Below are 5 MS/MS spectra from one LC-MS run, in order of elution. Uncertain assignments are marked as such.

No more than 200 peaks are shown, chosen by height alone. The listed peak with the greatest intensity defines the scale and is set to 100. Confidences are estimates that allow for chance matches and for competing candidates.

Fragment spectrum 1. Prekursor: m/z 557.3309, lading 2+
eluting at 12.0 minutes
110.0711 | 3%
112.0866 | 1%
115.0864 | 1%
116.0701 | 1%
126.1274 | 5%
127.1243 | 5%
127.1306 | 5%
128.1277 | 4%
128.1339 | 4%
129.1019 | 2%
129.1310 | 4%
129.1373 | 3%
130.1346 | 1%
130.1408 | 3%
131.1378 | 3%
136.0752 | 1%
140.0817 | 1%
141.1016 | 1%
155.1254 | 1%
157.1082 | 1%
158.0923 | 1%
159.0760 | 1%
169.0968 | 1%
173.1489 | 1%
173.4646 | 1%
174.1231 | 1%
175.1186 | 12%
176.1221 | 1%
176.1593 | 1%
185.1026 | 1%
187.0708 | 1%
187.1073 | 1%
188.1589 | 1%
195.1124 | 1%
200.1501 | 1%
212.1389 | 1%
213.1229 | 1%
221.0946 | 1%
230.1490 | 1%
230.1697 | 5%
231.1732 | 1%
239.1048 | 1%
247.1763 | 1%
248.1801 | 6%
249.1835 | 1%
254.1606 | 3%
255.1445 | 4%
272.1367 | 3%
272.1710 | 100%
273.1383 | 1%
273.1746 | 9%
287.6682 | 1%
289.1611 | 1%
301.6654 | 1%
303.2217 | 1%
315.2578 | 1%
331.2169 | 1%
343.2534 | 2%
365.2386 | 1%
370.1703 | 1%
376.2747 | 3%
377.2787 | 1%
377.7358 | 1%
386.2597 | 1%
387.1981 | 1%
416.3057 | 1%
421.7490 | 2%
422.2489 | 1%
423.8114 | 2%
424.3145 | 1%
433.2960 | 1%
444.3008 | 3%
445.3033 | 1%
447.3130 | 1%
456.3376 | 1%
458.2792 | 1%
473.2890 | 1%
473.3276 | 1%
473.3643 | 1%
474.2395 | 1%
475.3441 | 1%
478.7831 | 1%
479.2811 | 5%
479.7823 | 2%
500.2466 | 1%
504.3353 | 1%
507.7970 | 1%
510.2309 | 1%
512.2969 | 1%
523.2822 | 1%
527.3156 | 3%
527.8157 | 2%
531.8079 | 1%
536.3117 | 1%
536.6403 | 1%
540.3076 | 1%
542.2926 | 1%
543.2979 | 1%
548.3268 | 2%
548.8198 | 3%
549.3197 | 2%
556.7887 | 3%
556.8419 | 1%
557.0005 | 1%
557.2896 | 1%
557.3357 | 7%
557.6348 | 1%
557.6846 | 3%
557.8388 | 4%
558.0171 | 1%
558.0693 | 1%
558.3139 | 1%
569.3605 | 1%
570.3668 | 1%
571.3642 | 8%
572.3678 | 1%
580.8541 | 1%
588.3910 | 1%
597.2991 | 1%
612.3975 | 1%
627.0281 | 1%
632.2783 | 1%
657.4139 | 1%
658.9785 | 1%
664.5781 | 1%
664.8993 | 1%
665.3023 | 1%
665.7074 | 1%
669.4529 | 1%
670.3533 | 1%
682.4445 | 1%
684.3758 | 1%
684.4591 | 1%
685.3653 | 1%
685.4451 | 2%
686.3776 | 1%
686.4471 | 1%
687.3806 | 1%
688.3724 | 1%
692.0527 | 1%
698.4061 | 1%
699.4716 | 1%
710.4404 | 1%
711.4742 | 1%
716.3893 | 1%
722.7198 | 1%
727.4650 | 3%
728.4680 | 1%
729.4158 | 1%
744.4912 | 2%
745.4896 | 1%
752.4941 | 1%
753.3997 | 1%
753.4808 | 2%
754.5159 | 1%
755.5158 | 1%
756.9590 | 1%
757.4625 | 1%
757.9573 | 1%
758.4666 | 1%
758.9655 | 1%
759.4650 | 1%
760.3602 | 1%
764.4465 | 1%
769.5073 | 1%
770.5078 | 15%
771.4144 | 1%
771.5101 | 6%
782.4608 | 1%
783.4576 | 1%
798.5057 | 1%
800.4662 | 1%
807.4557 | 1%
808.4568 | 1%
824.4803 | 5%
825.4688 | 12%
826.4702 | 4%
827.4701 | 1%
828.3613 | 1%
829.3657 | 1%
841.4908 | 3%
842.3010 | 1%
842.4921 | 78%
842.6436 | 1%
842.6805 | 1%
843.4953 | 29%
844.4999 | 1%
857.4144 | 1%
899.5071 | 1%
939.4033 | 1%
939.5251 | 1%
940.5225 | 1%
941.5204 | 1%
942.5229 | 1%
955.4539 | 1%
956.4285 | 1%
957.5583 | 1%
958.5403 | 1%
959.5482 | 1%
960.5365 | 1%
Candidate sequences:
  (+229.16)-LLDRDPR (favoured)
Assigned peaks:
imm(R-NH3) 112.0866
tag reporter 126.1274
tag reporter 127.1243
tag reporter 127.1306
tag reporter 128.1277
tag reporter 128.1339
tag reporter 129.1310
tag reporter 129.1373
tag reporter 130.1346
tag reporter 130.1408
tag reporter 131.1378
y1-H2O 157.1082
y1-NH3 158.0923
y1 175.1186
y1 13C 176.1221
tag ion 230.1697
tag ion 13C 231.1732
y2-H2O 254.1606
y2-NH3 255.1445
internal-DR 272.1367
y2 272.1710
internal-DR 13C 273.1383
y2 13C 273.1746
a1 315.2578
b1 343.2534
y3-NH3 370.1703
y3 387.1981
b5++ 421.7490
b5++ 13C 422.2489
b2 456.3376
internal-LDRD 500.2466
y4 543.2979
prec-H2O++ 548.3268
prec-NH3++ 548.8198
prec-NH3++ 13C 549.3197
b3 571.3642
b3 13C 572.3678
a4 699.4716
b4-NH3 710.4404
b4 727.4650
b4 13C 728.4680
y6-H2O 753.3997
y6 771.4144
b5-H2O 824.4803
b5-NH3 825.4688
b5-NH3 13C 826.4702
b5-NH3 13C2 827.4701
b5 842.4921
b5 13C 843.4953
b5 13C2 844.4999

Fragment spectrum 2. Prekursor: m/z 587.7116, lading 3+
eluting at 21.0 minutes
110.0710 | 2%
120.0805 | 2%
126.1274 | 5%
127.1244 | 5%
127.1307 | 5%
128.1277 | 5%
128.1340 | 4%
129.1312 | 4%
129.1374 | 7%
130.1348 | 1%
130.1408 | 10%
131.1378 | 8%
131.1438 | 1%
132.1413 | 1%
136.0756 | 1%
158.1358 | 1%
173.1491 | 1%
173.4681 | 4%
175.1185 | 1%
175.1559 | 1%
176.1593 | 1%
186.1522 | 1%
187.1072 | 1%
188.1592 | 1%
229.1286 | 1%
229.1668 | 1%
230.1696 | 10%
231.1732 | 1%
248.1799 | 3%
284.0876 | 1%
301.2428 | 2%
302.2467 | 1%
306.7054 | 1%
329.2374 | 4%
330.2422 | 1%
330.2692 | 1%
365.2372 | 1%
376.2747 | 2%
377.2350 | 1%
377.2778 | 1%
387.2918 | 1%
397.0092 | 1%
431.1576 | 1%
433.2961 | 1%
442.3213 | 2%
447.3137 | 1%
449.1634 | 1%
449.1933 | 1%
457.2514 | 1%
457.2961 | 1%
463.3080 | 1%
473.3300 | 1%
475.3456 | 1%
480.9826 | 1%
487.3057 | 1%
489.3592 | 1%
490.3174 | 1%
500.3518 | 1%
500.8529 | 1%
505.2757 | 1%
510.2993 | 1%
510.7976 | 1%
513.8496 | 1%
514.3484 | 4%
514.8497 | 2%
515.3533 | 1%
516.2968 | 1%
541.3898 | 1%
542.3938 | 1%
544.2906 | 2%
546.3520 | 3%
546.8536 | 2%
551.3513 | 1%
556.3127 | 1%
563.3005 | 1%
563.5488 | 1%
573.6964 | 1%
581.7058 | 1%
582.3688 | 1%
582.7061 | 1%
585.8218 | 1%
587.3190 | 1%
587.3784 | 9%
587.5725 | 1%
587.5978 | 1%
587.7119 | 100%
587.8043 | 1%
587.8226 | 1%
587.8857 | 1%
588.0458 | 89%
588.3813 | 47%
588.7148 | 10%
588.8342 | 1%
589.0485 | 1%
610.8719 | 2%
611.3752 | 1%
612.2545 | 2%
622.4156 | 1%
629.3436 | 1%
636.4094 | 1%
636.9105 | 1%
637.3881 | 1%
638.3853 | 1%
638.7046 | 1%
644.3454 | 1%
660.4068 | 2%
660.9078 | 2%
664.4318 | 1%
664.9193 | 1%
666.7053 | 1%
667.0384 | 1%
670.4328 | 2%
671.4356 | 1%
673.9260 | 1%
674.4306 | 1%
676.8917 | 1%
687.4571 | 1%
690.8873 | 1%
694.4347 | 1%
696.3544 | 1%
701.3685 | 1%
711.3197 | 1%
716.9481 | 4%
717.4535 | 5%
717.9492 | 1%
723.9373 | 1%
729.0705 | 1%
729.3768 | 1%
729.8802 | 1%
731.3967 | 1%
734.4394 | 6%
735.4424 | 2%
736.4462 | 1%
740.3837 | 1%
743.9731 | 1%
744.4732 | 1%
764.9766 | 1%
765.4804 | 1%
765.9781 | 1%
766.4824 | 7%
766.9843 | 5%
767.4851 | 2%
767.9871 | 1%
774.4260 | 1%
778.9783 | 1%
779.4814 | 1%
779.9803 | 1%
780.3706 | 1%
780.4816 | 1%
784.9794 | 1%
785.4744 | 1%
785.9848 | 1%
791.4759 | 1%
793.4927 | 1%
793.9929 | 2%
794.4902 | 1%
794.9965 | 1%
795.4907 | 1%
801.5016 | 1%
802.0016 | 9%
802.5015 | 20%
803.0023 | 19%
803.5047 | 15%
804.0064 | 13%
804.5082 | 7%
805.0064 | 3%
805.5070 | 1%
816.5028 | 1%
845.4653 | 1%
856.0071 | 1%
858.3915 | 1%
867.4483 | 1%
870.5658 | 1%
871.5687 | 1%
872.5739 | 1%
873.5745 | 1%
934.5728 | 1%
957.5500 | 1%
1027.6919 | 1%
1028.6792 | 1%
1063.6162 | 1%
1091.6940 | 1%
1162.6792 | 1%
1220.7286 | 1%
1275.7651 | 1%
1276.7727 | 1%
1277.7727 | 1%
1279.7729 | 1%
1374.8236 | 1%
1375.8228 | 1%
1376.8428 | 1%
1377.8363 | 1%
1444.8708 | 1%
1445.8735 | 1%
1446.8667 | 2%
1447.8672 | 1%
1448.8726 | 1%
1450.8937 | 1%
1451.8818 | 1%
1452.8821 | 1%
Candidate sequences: no peptide assigned

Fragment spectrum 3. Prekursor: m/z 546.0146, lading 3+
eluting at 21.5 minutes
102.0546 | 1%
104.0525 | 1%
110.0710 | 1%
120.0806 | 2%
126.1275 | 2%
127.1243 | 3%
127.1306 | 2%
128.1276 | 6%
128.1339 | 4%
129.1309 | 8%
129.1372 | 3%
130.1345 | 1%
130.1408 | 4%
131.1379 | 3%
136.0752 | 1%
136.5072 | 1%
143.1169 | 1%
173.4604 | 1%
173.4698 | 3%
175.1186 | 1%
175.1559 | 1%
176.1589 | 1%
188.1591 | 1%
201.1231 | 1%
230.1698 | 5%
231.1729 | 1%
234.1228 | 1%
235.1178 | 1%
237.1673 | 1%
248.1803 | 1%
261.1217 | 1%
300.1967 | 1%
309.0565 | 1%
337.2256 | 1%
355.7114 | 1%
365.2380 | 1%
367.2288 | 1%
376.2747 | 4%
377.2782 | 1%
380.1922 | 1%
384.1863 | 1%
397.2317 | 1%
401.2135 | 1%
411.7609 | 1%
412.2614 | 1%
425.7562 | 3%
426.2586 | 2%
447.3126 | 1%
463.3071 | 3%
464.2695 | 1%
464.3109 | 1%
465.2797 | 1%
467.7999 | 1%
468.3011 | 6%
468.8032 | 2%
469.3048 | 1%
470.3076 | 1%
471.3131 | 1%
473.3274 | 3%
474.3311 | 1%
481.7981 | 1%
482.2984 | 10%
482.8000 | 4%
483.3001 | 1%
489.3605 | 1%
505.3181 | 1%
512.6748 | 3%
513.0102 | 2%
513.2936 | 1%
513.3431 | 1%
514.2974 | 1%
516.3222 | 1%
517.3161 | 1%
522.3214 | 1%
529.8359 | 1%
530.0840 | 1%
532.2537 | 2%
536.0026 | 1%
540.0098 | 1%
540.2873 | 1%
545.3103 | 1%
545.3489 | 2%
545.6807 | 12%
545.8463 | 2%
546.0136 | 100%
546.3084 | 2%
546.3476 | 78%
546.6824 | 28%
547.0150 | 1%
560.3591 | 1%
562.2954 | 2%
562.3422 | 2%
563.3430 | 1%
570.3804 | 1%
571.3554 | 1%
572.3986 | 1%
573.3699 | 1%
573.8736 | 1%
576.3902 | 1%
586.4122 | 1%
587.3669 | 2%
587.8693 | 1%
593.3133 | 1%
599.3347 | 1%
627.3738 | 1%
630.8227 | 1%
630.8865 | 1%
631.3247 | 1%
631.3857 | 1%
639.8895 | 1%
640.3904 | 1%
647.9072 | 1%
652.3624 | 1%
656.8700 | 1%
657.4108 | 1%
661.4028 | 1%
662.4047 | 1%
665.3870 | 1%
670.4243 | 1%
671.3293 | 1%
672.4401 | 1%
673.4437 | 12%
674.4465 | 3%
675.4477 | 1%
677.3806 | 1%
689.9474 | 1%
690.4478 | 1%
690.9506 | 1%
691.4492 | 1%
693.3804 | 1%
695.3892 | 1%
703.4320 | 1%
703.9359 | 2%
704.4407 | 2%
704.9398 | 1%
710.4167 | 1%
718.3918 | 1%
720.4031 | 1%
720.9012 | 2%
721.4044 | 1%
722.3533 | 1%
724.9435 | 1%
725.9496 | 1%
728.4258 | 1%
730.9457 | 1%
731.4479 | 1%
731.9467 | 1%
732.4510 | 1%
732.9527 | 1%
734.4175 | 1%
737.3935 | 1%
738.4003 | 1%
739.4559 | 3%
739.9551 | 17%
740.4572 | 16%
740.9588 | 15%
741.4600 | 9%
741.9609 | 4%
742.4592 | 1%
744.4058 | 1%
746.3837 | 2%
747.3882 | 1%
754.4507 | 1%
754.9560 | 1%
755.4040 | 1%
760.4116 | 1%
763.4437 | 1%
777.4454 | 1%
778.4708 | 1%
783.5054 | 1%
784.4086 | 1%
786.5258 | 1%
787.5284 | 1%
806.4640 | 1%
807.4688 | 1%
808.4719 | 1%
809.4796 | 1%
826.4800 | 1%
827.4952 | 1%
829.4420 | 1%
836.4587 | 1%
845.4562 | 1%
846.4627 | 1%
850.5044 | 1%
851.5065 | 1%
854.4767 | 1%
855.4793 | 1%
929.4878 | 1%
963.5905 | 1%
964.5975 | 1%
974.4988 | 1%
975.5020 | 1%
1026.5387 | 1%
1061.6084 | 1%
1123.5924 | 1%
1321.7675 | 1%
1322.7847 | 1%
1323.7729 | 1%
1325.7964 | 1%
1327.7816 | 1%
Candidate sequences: unidentified
A peptide near this m/z would explain some peaks: (+229.16)-HFLTVPHPPGQLVMPER [z=4] - y1 175.1186, y3 401.2135, b2 514.2974, y4 532.2537, y5 631.3247, b4 728.4258, y6 744.4058, b5 827.4952, y8 929.4878, y9 1026.5387, b7 1061.6084, y10 1123.5924

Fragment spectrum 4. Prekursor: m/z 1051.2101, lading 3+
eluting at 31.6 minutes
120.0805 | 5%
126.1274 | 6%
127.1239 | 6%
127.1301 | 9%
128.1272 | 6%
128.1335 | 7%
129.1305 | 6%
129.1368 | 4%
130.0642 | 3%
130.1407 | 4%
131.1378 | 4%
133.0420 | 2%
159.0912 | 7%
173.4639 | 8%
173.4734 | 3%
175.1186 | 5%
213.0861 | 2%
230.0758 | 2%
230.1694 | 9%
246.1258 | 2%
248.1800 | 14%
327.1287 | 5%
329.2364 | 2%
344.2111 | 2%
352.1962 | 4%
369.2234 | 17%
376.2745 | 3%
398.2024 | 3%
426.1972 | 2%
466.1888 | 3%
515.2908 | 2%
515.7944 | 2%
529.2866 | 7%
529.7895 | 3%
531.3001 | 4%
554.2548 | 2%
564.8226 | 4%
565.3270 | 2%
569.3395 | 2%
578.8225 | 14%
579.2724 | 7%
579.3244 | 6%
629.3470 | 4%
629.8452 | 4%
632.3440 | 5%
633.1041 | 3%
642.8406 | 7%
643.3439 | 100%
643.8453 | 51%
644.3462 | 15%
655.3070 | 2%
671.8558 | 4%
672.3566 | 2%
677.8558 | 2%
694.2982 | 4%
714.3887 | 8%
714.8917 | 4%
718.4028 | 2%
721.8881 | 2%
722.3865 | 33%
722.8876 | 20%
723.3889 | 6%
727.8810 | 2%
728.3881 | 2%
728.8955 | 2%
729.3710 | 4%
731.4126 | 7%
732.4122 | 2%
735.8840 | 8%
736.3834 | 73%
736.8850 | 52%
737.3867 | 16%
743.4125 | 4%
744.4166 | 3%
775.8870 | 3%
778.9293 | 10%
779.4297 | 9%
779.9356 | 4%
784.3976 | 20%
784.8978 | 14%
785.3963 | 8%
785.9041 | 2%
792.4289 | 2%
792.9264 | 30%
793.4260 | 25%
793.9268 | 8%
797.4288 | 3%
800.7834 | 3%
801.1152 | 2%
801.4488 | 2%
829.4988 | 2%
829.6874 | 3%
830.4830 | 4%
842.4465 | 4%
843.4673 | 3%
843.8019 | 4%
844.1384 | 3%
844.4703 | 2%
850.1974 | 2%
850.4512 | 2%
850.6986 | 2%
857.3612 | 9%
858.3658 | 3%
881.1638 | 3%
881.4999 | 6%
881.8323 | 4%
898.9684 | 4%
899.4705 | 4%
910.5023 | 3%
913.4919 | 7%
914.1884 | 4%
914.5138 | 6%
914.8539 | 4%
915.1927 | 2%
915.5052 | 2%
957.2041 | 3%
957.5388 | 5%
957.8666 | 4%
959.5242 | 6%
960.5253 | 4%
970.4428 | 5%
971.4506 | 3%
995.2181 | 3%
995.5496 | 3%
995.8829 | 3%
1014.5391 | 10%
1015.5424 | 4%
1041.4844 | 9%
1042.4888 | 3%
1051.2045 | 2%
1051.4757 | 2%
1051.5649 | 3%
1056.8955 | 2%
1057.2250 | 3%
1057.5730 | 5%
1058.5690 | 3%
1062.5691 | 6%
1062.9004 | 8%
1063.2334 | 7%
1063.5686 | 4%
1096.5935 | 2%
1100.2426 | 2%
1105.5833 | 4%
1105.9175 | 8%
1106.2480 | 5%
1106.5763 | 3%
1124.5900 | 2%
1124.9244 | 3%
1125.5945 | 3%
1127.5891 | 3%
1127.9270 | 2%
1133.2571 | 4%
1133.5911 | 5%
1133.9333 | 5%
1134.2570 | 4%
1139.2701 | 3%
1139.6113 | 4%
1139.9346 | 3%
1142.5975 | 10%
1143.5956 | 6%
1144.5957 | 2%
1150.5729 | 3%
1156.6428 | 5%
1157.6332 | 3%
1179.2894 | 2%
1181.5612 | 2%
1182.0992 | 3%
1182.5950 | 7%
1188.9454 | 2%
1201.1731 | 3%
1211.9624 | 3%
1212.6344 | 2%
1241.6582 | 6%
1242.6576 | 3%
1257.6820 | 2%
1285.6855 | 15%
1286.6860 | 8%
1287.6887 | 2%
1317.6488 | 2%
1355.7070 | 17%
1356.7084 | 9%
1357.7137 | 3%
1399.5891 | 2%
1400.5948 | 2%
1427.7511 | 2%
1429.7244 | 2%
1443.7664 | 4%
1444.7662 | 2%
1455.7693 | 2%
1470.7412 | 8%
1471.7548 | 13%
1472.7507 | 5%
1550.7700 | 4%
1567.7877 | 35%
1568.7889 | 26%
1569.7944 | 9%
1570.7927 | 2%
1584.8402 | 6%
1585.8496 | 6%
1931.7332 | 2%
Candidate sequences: no confident match

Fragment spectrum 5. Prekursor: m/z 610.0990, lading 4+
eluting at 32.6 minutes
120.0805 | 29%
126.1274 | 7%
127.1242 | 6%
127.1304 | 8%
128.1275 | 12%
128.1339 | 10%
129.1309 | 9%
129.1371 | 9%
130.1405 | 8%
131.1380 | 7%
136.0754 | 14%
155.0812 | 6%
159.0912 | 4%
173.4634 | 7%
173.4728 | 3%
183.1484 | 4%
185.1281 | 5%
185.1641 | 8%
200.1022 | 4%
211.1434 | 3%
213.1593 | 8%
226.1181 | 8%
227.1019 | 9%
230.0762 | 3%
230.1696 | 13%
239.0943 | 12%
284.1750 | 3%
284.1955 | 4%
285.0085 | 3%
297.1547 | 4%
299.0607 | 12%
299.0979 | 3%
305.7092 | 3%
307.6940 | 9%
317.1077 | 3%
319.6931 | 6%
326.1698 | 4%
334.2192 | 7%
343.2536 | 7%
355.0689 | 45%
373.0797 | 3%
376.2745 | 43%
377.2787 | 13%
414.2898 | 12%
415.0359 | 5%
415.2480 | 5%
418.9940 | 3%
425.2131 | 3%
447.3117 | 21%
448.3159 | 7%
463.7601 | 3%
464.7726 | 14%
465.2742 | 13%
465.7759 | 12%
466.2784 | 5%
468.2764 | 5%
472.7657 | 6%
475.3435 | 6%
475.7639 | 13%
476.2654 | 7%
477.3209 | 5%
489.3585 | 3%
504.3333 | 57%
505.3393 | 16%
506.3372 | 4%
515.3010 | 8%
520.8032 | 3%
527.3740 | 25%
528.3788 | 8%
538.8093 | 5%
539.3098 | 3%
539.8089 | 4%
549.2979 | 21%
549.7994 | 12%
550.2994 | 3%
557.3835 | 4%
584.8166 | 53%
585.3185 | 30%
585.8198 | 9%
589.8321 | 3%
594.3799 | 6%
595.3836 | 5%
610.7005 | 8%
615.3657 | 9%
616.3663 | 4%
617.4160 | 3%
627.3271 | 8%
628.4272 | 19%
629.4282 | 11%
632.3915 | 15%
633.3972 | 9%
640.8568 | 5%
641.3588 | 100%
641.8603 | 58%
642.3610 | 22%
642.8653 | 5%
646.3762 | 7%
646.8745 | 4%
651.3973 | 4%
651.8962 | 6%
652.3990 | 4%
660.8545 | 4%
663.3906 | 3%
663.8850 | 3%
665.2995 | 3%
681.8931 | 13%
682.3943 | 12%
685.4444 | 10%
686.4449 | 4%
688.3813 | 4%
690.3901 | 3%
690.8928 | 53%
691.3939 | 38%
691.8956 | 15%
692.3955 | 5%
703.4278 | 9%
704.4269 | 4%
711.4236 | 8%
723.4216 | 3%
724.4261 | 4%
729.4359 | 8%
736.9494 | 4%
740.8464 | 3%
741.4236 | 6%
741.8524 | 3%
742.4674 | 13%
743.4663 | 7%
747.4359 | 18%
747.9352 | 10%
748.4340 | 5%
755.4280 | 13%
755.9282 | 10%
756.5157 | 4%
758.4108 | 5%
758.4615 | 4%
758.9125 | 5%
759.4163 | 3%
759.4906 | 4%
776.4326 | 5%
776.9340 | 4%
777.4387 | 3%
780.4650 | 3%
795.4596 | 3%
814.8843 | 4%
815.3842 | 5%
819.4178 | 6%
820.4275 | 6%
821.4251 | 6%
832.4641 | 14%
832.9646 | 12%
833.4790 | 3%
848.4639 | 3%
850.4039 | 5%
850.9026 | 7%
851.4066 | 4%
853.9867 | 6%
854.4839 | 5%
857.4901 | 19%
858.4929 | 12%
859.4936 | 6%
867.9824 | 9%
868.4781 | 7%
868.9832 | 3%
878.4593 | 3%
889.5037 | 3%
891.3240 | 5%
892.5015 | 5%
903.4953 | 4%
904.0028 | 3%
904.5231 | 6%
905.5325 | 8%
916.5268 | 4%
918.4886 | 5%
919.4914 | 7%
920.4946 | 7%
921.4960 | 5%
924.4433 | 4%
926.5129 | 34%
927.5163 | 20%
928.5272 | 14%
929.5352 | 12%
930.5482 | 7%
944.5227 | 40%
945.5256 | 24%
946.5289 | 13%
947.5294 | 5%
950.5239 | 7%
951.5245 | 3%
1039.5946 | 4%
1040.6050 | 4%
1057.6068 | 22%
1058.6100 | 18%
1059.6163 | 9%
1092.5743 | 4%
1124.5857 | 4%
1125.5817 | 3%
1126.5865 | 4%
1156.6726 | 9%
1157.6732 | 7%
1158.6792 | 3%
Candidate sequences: unknown

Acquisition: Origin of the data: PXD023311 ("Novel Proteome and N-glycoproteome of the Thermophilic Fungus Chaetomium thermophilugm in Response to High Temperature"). The analysed material came from Thermochaetoides thermophila. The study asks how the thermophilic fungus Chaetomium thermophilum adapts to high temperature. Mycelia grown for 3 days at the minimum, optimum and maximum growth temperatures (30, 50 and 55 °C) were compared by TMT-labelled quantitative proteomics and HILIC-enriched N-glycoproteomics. Conditions of this sample: strain: CGMCC 3.17990; material: mycelium; medium: CCM medium; time: 3 days growth; temperature: 30, 50 and 55 °C mixed in one TMT set; fraction: 4. Enzyme: trypsin. Fragmentation: HCD; instrument: Q Exactive Plus.